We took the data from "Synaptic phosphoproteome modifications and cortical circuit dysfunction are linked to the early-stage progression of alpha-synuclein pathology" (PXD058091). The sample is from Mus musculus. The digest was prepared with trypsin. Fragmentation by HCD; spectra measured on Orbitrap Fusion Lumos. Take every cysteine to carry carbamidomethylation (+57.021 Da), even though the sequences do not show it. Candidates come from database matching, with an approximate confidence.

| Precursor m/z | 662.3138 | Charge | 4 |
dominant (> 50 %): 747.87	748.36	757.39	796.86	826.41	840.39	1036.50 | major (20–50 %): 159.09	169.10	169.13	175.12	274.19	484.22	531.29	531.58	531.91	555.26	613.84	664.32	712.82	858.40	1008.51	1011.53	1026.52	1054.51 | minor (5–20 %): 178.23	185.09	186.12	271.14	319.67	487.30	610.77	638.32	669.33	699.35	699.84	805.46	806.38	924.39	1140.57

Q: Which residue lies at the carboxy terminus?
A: Residue: arginine (R).

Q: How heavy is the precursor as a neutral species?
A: Taking the proton mass 1.00728 off the m/z and then multiplying by 4 gives 2645.226 Da.

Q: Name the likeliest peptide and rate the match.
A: ETSPTRGEPVPAWEGKS[+79.9663]PEQEVR
Est. probability: 99%

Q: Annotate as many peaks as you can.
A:
mz,ion
159.09,immonium W
169.10,int(PA)
175.12,y1
185.09,int(SP)
186.12,int(GK)
274.19,y2
484.22,int(PAWE)
531.29,y4
531.58,y13 3+
531.91,y13 3+ iso1
555.26,y9 2+
610.77,y10-H2O 2+
638.32,int(PTRGEP)
669.33,int(PAWEGK)
712.82,y11 2+
747.87,y13-H3PO4 2+
757.39,y6
796.86,y13 2+
826.41,y7-H3PO4
840.39,b8-H2O
858.40,b8
924.39,y7
1011.53,y9-H3PO4
1026.52,a10
1036.50,b10-H2O
1054.51,b10
1140.57,y10-H3PO4

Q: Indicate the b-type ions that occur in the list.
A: b8 and b10.

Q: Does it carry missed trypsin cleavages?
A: The enzyme failed to cut after R6 and K16, giving a count of 2.

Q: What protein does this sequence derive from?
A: Microtubule-associated protein 1A (Map1a, Q9QYR6), residues 1632 to 1654.

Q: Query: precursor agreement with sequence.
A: The calculated m/z equals 662.3103; accordingly, the error equals +5.2 ppm.